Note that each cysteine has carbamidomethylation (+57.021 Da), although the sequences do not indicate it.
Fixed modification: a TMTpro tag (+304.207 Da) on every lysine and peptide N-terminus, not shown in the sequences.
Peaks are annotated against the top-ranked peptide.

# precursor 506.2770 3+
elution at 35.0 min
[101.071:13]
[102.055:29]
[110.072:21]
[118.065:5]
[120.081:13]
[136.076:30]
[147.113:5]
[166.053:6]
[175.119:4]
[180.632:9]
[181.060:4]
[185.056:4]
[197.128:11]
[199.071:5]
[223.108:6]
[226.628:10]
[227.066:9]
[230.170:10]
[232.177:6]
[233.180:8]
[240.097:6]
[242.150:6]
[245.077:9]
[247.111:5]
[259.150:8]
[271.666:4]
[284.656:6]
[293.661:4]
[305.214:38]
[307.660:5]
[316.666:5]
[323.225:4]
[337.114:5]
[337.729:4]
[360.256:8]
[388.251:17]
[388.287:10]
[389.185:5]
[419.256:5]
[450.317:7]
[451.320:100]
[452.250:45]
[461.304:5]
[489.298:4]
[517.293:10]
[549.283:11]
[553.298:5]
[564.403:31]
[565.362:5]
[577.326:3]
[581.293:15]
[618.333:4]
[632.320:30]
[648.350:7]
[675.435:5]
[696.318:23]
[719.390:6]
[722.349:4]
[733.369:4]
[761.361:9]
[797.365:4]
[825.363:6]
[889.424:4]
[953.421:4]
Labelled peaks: 451.320 (y1), 564.403 (y2), 452.250 (b1), 581.293 (b2), 696.318 (b3), 825.363 (b4), 953.421 (b5), 675.435 (y3-NH3), 517.293 (b2-CH4SO), 632.320 (b3-CH4SO), 761.361 (b4-CH4SO), 889.424 (b5-CH4SO), 553.298 (a2), 797.365 (a4), 101.071 (imm(Q)), 102.055 (imm(E)), 305.214 (intact tag)
Likeliest peptide: M[Oxidation]EDEQLK
Est. probability: 0.99
Other contenders: n/a
Error: -0.5 ppm
Bonds covered: 6 of 6
Source protein: Copper chaperone for superoxide dismutase (CCS, O14618)
Location: 183-189
Observed mass: 1515.809 Da

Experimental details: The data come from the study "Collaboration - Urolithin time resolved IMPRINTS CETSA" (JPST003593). Taxon: Homo sapiens. Sample conditions: strain: HEK293; material: cells; fraction: 2. Digest: trypsin. The peptide ions were fragmented by HCD; the mass spectrometer was Q Exactive.